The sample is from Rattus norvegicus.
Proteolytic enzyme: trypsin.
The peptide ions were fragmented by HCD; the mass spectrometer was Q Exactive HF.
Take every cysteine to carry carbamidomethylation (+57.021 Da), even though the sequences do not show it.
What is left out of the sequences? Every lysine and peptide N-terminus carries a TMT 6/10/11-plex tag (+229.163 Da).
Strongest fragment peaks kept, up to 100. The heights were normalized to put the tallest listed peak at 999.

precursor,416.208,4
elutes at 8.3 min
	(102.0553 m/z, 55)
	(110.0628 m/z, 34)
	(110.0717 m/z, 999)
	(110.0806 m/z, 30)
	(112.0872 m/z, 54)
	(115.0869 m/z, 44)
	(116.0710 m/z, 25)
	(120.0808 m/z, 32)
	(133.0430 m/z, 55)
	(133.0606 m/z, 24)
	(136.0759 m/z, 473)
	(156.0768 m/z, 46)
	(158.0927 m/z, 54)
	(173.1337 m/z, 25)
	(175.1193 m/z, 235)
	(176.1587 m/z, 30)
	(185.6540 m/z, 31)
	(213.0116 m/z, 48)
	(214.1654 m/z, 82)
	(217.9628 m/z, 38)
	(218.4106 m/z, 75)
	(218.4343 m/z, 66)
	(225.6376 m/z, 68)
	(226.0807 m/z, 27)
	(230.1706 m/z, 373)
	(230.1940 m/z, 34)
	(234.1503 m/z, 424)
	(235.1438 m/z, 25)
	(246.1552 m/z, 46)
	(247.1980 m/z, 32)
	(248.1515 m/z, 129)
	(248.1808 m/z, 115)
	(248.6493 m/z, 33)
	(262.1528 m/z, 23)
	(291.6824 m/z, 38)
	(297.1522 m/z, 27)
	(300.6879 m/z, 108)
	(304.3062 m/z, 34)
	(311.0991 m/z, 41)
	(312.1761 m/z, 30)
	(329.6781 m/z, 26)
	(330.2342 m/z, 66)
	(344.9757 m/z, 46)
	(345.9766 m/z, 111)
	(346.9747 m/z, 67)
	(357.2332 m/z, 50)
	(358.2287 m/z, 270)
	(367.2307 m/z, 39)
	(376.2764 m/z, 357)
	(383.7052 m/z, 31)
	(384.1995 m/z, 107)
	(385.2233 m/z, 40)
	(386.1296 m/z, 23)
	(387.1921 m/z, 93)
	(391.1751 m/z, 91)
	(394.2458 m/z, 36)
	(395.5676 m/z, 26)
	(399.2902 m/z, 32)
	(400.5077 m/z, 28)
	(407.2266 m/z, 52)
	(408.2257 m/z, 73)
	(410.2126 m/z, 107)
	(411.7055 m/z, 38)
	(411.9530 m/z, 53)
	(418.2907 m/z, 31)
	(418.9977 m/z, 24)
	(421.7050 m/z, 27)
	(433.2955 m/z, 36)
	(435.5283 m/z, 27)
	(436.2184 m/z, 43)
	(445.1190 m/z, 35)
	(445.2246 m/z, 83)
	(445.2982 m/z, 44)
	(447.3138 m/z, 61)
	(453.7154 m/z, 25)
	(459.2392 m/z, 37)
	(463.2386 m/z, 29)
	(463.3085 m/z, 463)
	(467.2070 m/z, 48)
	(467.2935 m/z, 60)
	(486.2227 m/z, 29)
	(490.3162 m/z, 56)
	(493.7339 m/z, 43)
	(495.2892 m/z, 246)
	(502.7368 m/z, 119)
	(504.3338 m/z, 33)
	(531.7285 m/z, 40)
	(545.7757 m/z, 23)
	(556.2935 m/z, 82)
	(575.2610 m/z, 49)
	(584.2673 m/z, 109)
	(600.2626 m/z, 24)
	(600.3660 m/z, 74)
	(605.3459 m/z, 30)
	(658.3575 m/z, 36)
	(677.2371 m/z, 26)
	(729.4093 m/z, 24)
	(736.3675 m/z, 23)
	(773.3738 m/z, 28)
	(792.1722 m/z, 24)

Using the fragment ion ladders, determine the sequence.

The precursor at m/z 416.208, charge 4+, has a neutral mass of 1660.803 Da.

y series (read from the C-terminus; start 19.018, water plus a proton):
y1 376.2764: +357.2586 = K(+229.16)
y2 463.3085: +87.0321 = S
y3 600.3660: +137.0575 = H
y4 729.4093: +129.0433 = E
What remains between the final y ion and the whole peptide (MH+)? 932.40 = residues left unassigned

The b series goes from the N-terminus, and its starting value is a proton (1.007):
b1 358.2287: +357.2214 = Q with the terminal +229.16
b2 495.2892: +137.0605 = H
b3 658.3575: +163.0683 = Y
b4 773.3738: +115.0163 = perhaps D

b 773.3738 plus y 729.4093 differs from the neutral mass plus two protons by 160.03 = C(+57.02)

Sequence with mass gaps: QHY[gap 115.0163]CEHSK.

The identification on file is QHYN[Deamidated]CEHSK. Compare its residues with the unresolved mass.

Gap 115.0163 -> N[Deamidated] (115.027)
Calculated mass 1660.803 Da; observed 1660.803 Da.

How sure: near certain
Peak labels:
102.0553,immonium E
110.0717,immonium H
133.0430,immonium C(cam)
136.0759,immonium Y
230.1706,tag ion
248.1515,b2++
291.6824,y3-H2O++
297.1522,y5+++
300.6879,y3++
329.6781,b3++
330.2342,a1
358.2287,b1
376.2764,y1
387.1921,b4++
400.5077,b7+++
411.7055,precursor-H2O++++
411.9530,precursor-NH3++++
435.5283,y8+++
436.2184,y5-H2O++
445.2246,y5++
445.2982,y2-H2O
463.3085,y2
467.2070,b5++
467.2935,a2
493.7339,y6-H2O++
495.2892,b2
502.7368,y6++
531.7285,b6++
575.2610,y7-H2O++
584.2673,y7++
600.2626,b7++
600.3660,y3
658.3575,b3
729.4093,y4
773.3738,b4